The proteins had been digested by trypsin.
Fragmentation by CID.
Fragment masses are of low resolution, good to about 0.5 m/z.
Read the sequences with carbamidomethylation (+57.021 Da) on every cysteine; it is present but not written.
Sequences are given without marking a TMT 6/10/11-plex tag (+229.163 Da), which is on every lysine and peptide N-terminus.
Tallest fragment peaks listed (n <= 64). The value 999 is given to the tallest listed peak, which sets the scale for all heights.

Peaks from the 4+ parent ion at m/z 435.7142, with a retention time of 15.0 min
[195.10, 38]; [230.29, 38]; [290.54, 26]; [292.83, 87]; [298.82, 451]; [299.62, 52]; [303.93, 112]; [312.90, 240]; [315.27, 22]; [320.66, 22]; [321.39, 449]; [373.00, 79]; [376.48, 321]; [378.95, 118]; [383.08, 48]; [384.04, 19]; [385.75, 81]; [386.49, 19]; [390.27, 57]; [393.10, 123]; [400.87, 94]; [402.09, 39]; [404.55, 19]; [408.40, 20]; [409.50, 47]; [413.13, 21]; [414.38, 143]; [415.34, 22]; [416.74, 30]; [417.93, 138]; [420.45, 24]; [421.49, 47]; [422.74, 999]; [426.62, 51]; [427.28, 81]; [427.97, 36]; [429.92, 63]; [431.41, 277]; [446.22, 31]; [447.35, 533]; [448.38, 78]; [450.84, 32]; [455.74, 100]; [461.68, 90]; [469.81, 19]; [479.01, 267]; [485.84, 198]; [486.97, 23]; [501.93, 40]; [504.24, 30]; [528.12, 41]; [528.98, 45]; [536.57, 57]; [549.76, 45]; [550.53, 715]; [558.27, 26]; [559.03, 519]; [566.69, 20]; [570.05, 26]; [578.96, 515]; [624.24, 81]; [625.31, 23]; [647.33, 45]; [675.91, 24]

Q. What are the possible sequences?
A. CPHCGEEGHAK
Confidence: 0.99

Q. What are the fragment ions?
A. 292.83: y3++ | 312.90: b3++ | 321.39: y4++ | 376.48: y1 | 385.75: y5++ | 390.27: b1 | 431.41: p-H2O++++ | 447.35: y2 | 448.38: y2 isotope | 455.74: b10+++ | 479.01: y7++ | 485.84: b6++ | 550.53: b7++ | 559.03: y8++ | 578.96: b8++ | 624.24: b3 | 625.31: b3 isotope | 675.91: y10++

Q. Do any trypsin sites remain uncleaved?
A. No, none.

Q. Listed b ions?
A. b1, b3, b6, b7, b8 and b10.